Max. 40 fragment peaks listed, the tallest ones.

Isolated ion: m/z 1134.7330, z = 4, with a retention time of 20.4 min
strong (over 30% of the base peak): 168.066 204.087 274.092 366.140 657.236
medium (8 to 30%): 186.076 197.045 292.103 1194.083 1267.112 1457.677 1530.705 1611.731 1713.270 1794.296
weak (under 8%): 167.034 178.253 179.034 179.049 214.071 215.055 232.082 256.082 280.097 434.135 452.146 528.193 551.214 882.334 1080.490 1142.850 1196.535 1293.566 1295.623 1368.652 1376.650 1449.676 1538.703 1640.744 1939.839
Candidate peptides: no reliable match
Observed mass: 4534.903 Da

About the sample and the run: The sample was prepared from Homo sapiens. Sample conditions: run type: pooled QC. Digestion of the proteins employed trypsin. How were the spectra acquired? On Orbitrap Fusion Lumos, using HCD.